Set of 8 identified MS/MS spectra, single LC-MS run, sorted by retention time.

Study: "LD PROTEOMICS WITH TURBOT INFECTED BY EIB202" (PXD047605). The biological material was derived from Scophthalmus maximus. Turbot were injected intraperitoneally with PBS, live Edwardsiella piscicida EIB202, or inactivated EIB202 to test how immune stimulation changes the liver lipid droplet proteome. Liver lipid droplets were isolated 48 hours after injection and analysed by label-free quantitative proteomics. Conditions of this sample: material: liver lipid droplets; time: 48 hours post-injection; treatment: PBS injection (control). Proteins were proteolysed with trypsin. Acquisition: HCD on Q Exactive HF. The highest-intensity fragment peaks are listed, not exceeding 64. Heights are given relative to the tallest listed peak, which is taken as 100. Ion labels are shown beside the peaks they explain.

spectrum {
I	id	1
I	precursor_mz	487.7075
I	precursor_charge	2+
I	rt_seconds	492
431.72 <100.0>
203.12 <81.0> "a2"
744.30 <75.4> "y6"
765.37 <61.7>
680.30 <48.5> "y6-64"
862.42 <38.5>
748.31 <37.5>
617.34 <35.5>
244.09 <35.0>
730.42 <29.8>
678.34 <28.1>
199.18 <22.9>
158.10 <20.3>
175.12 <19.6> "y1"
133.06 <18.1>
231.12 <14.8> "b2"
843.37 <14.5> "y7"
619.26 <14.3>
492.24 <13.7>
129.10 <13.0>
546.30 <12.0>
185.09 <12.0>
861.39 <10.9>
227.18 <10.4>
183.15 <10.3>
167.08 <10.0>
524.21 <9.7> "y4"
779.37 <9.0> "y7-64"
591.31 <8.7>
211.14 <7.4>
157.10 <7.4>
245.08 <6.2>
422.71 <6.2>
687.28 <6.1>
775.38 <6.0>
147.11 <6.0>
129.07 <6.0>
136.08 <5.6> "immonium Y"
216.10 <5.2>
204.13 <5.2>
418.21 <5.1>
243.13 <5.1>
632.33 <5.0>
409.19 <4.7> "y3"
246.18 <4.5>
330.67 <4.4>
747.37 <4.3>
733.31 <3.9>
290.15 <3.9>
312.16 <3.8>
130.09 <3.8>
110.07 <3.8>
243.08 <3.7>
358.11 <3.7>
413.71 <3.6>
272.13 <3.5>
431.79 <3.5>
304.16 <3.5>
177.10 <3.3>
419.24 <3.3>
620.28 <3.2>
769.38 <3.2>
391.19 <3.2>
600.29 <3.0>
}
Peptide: MVGYDM(+15.99)SR (0.99)
Apparently also in the isolation window: IPSSVTTDR (2+), giving 211.14 -> b2, 290.15 -> y2, 391.19 -> y3, 492.24 -> y4, 591.31 -> y5, 678.34 -> y6, 765.37 -> y7, 862.42 -> y8

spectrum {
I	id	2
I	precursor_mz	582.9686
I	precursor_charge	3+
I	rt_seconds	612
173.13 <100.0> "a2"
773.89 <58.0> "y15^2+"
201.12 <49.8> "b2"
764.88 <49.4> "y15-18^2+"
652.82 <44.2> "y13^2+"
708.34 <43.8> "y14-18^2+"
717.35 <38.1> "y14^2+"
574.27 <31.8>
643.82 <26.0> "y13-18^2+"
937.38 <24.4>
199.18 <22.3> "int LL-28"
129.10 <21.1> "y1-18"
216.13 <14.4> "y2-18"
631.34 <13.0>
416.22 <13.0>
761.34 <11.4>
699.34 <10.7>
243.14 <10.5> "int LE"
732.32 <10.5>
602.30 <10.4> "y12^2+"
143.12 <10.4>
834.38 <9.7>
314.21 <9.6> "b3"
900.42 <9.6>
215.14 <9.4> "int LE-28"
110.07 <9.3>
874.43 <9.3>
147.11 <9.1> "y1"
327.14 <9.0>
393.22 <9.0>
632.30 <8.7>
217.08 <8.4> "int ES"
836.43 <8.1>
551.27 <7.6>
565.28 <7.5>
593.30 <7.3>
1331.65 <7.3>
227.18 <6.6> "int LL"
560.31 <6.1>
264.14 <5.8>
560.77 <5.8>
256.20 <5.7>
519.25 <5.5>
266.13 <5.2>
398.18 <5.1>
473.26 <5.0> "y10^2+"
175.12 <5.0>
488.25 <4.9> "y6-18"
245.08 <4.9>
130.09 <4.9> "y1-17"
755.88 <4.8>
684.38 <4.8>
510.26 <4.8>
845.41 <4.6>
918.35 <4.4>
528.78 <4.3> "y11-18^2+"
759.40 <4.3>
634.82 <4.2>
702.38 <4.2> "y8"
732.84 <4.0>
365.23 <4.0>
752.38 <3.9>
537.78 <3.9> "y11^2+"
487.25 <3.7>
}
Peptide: SLLETEESRPVGTGGSK (0.99)

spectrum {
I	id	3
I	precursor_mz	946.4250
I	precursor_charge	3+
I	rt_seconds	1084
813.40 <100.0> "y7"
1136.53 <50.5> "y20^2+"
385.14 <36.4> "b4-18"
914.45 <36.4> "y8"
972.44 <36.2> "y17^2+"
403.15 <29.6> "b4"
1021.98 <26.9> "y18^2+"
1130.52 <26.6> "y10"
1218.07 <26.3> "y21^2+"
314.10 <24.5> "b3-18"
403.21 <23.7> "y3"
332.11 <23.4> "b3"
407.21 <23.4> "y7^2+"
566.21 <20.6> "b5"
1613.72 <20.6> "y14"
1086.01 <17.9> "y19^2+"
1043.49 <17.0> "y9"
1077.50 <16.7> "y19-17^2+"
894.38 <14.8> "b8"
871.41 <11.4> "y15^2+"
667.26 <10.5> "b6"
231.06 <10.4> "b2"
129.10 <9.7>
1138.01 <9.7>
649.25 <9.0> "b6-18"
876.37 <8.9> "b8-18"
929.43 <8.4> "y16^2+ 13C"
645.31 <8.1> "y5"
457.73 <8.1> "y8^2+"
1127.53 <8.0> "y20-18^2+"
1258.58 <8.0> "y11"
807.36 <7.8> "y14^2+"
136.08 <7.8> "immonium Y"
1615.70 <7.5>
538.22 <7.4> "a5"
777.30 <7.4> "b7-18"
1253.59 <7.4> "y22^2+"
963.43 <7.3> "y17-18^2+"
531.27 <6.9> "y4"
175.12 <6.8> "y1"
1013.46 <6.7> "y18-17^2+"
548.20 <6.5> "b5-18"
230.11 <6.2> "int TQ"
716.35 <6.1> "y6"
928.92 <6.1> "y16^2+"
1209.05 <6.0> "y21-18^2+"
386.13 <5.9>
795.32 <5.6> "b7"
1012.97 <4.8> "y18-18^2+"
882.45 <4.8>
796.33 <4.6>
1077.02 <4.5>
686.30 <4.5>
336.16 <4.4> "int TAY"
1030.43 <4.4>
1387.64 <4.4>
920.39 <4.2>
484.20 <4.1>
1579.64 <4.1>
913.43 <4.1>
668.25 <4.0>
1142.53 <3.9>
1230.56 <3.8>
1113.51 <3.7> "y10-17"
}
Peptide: DDTAYTQVSDKPEEQSETPANQPMR (0.99)

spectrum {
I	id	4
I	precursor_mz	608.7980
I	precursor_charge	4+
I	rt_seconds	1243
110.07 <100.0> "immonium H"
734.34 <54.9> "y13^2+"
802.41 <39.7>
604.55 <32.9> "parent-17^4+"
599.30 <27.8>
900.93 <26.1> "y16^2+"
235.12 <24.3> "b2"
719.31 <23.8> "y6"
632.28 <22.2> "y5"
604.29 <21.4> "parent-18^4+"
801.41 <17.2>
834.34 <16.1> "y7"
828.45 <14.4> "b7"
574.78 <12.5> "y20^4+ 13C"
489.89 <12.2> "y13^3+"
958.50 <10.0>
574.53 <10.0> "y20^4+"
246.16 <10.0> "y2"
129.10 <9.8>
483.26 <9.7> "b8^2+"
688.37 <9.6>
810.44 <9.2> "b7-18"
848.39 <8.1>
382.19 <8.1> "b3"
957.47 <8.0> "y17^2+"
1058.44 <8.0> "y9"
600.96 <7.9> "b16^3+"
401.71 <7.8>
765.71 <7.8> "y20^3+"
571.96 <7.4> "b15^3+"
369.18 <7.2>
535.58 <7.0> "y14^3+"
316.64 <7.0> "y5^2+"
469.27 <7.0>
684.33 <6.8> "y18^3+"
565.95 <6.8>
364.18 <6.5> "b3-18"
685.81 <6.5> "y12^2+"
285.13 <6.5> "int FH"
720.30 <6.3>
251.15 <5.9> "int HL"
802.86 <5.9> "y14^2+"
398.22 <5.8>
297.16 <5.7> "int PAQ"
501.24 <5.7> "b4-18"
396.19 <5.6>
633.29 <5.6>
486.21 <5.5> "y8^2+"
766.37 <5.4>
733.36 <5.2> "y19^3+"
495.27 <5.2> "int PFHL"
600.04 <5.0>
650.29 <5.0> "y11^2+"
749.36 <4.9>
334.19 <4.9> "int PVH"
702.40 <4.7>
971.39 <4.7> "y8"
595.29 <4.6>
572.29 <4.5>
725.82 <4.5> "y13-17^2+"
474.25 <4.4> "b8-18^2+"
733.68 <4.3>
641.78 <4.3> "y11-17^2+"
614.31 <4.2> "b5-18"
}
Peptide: HPFHLPVHPAQLSHDSPC(+57.02)EAR (0.99)

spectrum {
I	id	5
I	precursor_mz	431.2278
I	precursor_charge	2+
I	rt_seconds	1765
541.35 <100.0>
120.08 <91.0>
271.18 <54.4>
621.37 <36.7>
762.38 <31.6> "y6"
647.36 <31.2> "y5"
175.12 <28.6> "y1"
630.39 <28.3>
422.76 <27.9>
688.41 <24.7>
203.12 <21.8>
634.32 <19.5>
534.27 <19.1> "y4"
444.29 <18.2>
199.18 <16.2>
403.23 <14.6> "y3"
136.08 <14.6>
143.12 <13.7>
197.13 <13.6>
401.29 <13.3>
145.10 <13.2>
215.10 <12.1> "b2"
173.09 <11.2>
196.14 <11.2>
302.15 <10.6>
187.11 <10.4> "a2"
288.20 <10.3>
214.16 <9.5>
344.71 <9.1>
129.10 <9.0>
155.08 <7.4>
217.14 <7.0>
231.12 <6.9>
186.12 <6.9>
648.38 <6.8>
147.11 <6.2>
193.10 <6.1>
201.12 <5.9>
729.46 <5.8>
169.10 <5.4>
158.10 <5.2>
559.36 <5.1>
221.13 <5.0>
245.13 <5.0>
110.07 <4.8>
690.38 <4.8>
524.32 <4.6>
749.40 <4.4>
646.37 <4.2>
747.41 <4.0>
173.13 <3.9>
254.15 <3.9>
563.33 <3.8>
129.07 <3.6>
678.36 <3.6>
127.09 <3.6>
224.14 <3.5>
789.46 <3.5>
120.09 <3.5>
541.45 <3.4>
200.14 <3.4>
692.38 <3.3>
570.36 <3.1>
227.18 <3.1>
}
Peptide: VDLMLDR (0.95)

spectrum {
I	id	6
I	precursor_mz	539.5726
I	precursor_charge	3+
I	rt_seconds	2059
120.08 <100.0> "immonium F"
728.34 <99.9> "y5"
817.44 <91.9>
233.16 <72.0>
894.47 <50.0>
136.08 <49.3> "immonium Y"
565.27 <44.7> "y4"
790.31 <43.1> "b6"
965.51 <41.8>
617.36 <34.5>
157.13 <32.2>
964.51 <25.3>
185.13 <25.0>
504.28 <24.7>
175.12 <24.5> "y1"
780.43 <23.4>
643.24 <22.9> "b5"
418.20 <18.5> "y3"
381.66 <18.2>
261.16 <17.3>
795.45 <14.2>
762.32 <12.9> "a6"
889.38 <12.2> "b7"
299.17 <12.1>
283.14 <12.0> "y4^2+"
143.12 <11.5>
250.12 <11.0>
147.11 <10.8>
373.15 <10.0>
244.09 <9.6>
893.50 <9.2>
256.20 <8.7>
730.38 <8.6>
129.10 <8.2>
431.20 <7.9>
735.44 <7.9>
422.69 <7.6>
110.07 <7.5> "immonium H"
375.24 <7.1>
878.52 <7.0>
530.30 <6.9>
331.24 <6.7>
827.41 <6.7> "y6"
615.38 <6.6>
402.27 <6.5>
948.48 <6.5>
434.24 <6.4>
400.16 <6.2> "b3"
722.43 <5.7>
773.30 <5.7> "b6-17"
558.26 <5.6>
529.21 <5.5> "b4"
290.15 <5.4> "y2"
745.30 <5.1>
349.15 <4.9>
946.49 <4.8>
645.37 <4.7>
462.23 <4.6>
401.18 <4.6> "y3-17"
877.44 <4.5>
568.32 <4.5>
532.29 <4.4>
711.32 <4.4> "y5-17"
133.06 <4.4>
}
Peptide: FDHENFVYFQDR (0.90)
Apparently also in the isolation window: LANYLETVR (2+), giving 185.13 -> b2, 299.17 -> b3, 375.24 -> y3, 504.28 -> y4, 617.36 -> y5, 780.43 -> y6, 894.47 -> y7, 965.51 -> y8

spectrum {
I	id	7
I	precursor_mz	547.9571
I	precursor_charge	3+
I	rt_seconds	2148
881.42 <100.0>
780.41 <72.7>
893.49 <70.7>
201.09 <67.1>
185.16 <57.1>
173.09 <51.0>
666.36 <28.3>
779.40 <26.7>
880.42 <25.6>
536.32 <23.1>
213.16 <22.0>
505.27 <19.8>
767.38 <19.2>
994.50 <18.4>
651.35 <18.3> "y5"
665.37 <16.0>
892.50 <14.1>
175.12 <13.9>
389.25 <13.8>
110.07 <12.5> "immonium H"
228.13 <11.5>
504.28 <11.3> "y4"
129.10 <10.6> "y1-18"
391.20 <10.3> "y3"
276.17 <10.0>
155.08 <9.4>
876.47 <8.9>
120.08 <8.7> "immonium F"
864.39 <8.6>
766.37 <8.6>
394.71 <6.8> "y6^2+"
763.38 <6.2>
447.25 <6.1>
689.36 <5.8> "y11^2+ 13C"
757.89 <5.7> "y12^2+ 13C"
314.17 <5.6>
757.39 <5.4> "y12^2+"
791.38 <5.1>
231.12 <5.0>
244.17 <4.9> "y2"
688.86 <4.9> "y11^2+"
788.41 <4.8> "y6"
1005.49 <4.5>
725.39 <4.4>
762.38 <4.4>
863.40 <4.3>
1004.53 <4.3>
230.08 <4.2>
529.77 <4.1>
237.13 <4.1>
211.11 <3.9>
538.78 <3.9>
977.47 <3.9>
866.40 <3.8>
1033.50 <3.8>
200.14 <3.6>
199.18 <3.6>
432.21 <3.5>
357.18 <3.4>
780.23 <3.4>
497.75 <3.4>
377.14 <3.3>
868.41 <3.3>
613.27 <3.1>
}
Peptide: KHVDNFLHFLM(+15.99)PK (0.90)
Apparently also in the isolation window: AELNEFLTR (2+), giving 175.12 -> y1, 201.09 -> b2, 276.17 -> y2, 314.17 -> b3, 389.25 -> y3, 536.32 -> y4, 665.37 -> y5, 779.40 -> y6

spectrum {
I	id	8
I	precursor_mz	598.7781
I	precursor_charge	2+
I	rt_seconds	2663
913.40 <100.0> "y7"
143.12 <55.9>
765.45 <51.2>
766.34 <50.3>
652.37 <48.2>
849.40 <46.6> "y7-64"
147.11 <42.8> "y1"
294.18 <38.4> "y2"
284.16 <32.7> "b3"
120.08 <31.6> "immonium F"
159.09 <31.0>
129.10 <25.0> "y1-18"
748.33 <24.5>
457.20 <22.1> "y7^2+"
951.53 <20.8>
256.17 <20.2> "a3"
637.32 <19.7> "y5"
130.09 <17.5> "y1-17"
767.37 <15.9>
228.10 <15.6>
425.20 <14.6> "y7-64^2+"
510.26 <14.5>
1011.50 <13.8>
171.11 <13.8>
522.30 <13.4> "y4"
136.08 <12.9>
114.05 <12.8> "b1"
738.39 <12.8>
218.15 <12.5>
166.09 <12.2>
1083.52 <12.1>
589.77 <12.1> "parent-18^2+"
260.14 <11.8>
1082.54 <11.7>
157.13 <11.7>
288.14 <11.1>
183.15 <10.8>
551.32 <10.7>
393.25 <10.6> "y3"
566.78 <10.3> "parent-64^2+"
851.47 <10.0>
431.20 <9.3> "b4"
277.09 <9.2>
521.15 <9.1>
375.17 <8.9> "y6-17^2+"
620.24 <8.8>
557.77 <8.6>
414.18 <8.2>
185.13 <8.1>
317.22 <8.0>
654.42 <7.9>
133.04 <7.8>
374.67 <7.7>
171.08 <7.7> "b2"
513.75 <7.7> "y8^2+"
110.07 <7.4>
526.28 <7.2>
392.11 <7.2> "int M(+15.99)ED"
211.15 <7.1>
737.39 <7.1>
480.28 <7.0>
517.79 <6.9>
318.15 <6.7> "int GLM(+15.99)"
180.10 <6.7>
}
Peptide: (+42.01)-AGLM(+15.99)EDEVFK (0.99)